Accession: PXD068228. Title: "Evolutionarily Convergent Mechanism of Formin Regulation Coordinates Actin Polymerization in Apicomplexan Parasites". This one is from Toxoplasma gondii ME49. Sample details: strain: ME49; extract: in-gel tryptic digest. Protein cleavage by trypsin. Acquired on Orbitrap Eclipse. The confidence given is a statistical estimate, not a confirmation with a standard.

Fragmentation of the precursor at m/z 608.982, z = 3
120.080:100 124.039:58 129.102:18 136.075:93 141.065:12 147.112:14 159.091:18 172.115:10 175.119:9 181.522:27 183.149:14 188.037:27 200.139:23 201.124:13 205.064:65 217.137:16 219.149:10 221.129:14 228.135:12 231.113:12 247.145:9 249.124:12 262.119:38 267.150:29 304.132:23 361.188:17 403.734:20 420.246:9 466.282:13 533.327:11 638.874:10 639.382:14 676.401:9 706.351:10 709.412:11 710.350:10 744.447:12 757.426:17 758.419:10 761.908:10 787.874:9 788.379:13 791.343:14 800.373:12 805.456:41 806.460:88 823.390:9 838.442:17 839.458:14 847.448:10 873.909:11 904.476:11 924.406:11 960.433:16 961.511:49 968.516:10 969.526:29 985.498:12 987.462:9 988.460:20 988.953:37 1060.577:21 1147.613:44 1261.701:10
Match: GM(ox)VFNISVGFSHLTTAK
Match confidence: very high
Modified residues: oxidation on M2 | Formula: C82H129N21O24S | Theoretical neutral mass: 1823.9240 Da | Share of listed intensity explained: 33% | Protein match: FACT complex subunit (FACT140, A0A125YHC4) | Location: 454-470 | Species: Toxoplasma gondii | Residues whose order the peaks leave open: G1-M2, F4-I6, S11-H12, T14-A16
Fragment ions: 147.11: y1, 420.25: y4, 533.33: y5, 757.43: y7, 904.48: y8, 961.51: y9, 1060.58: y10, 1147.61: y11, 205.06: b2, 304.13: b3, 129.10: y1-H2O, 200.14: y2-H2O, 201.12: y2-NH3, 141.07: b2-CH4SO, 361.19: internal VFN, 120.08: immonium F